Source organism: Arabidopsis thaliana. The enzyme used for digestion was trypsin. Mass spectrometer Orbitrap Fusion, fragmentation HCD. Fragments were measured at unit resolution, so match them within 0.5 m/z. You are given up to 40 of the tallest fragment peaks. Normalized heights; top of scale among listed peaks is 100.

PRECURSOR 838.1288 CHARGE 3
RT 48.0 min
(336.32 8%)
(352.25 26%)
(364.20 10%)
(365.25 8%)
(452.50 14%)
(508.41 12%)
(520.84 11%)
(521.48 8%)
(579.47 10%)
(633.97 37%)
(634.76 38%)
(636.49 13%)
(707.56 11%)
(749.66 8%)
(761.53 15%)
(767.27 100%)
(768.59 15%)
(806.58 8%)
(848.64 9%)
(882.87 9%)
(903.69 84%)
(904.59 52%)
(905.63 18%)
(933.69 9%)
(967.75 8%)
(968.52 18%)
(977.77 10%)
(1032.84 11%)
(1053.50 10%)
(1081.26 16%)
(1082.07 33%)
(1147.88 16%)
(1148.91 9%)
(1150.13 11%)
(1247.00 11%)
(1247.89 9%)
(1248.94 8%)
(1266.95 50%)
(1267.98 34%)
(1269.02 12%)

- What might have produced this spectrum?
  TIHGGIGLVELGVPEHPVAQPVHR
Estimated probability: 99%
Other contenders: -

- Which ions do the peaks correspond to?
  b3+ at 352.25; y8++ at 452.50; y4+ at 508.41; y9++ at 520.84; b6+ at 579.47; y11++ at 633.97; y5+ or b7+ at 636.49; y6+ at 707.56; b8+ at 749.66; y14++ at 768.59; y7+ at 806.58; b9+ at 848.64; y16++ at 882.87; y8+ at 903.69; y8+ isotope at 904.59; y18++ at 967.75; b10+ at 977.77; y21++ at 1081.26; b12+ at 1147.88; b12+ isotope at 1148.91; b13+ at 1247.00; b13+ isotope at 1247.89; y11+ at 1266.95; y11+ isotope at 1267.98